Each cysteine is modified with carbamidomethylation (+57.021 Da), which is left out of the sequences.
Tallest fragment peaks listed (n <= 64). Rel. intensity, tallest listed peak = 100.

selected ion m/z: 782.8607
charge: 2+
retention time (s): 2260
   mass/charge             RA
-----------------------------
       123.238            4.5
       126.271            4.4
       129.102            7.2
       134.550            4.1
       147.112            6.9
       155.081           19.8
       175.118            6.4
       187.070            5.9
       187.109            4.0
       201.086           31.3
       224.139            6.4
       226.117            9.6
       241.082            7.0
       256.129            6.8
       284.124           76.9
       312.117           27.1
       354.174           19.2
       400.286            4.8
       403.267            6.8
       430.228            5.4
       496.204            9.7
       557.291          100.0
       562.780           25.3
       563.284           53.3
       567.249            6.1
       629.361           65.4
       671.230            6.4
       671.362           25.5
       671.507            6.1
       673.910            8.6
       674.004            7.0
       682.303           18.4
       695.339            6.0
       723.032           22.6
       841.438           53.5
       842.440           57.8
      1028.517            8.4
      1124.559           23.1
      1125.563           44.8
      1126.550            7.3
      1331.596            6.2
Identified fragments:
  147.11 y1+ +K
  403.27 y3+ +QK
  629.36 y5+ +PE
  841.44 y7+ +PD
  1124.56 y10+ +PGE
  562.78 y10++
  241.08 b2+ +(-17.03)-QE
  312.12 b3+ +A
  129.10 y1-H2O+
  284.12 a3+
  496.20 int PGEPD
  695.34 int PDPEQK
  842.44 y7+ isotope
Ranked matches:
1. (-17.03)-QEAEPGEPDPEQKK | very high, 99%
Mods: cyclisation to pyroglutamate on the N-terminus
Elemental formula: C66H101N17O27
Calculated mass: 1563.7053 Da
Precursor mass error: +1.0 ppm
Matched intensity: 45%
Bonds covered: 7 of 13
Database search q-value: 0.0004
Order taken from the database: Q1-E2, P5-E7, P8-D9, P10-E11, Q12-K13

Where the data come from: The sample derives from Mus musculus. Digestion of the proteins employed trypsin. Acquired on Q Exactive Plus.